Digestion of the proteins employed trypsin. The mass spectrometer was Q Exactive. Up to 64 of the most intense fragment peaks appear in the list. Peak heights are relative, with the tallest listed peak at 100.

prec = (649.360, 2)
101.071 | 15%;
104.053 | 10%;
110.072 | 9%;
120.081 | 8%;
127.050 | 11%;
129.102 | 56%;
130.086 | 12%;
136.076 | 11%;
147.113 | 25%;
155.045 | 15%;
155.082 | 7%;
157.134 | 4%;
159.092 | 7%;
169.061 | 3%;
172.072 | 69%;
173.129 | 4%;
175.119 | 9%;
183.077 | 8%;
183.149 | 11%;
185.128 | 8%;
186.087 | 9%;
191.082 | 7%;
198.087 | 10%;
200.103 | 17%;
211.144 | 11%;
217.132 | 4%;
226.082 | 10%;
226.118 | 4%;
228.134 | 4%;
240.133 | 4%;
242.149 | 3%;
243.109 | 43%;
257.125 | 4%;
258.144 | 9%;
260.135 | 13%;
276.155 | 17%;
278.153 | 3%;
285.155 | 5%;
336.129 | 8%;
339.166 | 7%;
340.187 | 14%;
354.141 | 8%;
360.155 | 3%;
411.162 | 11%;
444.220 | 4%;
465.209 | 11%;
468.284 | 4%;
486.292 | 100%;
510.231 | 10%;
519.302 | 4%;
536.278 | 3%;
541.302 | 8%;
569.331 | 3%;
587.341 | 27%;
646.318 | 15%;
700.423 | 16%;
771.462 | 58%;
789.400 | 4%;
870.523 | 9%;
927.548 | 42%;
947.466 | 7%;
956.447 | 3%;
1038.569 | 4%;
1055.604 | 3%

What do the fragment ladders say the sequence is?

In neutral form, the 2+ precursor at m/z 649.360 has a mass of 1296.705 Da.

Series: y; read from: C-terminus; start: water plus a proton (19.018):
y1 147.113: +128.095 = K
y2 276.155: +129.042 = E
y4 486.292: +210.137 = a gap consistent with L/I + P
y5 587.341: +101.049 = T
y6 700.423: +113.082 = L/I
y7 771.462: +71.039 = A
y8 870.523: +99.061 = V
y9 927.548: +57.025 = G
y10 1055.604: +128.056 = Q
Subtracting the last y ion from MH+: 242.11 = a gap consistent with E + L/I, or N + Q

b ladder as read from the N-terminus, with a proton (1.007) as the base:
b2 172.072: +171.065 = a gap consistent with G + N
b3 243.109: +71.037 = A

Sequence with mass gaps: [171.065]AQGVALT[210.137]EK. Each L may be isoleucine.

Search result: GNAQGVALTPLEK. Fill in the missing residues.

171.065 = GN (calculated 171.064)
210.137 = PL (calculated 210.137)
Peptide mass: 1296.704 Da (calculated).

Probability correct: 99%
Explained peaks: y(1)+ 147.113 | y(2)+ 276.155 | y(4)+ 486.292 | y(5)+ 587.341 | y(6)+ 700.423 | y(7)+ 771.462 | y(8)+ 870.523 | y(9)+ 927.548 | y(10)+ 1055.604 | b(2)+ 172.072 | b(3)+ 243.109 | y(1)-H2O+ 129.102 | y(1)-NH3+ 130.086 | y(2)-H2O+ 258.144 | y(4)-H2O+ 468.284 | y(5)-H2O+ 569.331 | y(10)-NH3+ 1038.569 | y(10)-H2O++ 519.302 | b(2)-NH3+ 155.045 | b(3)-NH3+ 226.082 | b(4)-NH3+ 354.141 | b(5)-NH3+ 411.162 | b(6)-NH3+ 510.231 | internal AL-CO 157.134 | internal PL-CO 183.149 | internal AL 185.128 | internal NA 186.087 | internal AQ 200.103 | internal PL 211.144 | internal GVA 228.134 | internal AQG 257.125 | internal QGV 285.155 | internal PLE 340.187 | imm. Q 101.071